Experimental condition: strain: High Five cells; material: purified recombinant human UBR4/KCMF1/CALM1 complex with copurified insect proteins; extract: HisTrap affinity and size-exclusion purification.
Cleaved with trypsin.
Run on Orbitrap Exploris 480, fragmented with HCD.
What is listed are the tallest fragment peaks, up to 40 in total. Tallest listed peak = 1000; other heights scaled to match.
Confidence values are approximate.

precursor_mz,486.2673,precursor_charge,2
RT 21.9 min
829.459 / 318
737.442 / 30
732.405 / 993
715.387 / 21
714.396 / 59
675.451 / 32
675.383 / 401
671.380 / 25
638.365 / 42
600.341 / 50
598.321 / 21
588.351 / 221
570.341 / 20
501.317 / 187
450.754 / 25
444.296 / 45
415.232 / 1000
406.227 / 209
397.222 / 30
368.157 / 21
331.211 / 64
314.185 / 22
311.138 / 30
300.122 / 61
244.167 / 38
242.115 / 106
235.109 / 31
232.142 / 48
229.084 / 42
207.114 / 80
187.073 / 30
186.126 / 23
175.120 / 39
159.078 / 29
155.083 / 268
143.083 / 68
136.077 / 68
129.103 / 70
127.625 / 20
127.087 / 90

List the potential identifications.
- AAPGSSGIVGR 0.99

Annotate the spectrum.
415.232: y(9)++, 732.405: y(8)+, 675.383: y(7)+, 829.459: y(9)+, 155.083: PG internal, 588.351: y(6)+, 406.227: y(9)-H2O++, 501.317: y(5)+, 242.115: PGS internal, 127.087: PG-CO internal, 143.083: b(2)+, 331.211: y(3)+, 714.396: y(8)-H2O+, 232.142: y(2)+, 444.296: y(4)+, 175.120: y(1)+, 450.754: y(10)++, 314.185: y(3)-NH3+, 570.341: y(6)-H2O+

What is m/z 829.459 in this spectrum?
The peak at m/z 829.459 belongs to y(9)+, i.e. the last 9 residues (PGSSGIVGR), charge 1+.

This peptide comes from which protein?
Nucleolar protein dao-5-like isoform X3 (LOC113495601, A0A7E5VPE1), residues 844 to 854.

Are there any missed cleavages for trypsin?
Missed cleavages: none.